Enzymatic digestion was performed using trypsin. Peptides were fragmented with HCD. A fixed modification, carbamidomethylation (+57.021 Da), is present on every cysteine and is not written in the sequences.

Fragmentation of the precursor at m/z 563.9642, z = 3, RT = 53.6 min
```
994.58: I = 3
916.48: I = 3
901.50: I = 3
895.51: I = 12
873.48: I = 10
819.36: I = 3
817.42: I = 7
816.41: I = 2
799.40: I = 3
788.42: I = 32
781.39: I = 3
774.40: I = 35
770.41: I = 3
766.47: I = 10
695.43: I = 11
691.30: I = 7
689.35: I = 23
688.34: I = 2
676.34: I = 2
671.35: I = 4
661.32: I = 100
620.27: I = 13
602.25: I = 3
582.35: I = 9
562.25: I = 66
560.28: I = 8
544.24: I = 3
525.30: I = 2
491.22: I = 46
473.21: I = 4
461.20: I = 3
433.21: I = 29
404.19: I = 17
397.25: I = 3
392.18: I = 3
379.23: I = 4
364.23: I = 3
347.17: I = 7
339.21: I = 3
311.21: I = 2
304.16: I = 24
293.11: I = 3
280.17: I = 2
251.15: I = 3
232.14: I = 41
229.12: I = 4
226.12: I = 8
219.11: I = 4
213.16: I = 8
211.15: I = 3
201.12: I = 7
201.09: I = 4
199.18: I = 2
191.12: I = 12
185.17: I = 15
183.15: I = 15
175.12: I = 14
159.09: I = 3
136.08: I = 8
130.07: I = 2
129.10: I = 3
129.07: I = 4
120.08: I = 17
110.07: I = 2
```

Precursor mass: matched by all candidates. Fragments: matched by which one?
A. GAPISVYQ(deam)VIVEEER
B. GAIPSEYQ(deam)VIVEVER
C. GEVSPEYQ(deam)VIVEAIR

A
Per candidate, the matched b and y ions number 14 for A, 5 for B and 1 for C.

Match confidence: confident, 99%
Explained peaks:
* 175.12 = y1
* 304.16 = y2
* 433.21 = y3
* 562.25 = y4
* 661.32 = y5
* 774.40 = y6
* 873.48 = y7
* 676.34 = y11 2+
* 129.07 = b2
* 226.12 = b3
* 339.21 = b4
* 525.30 = b6
* 817.42 = b8
* 916.48 = b9
* 544.24 = y4-H2O
* 799.40 = b8-H2O
* 311.21 = a4
* 183.15 = int PI-CO
* 185.17 = int VI-CO
* 201.12 = int IS
* 211.15 = int PI
* 213.16 = int VI
* 229.12 = int Q(deam)V
* 293.11 = int YQ(deam)
* 392.18 = int VYQ(deam)
* 397.25 = int PISV
* 689.35 = int PISVYQ(deam)
* 136.08 = imm Y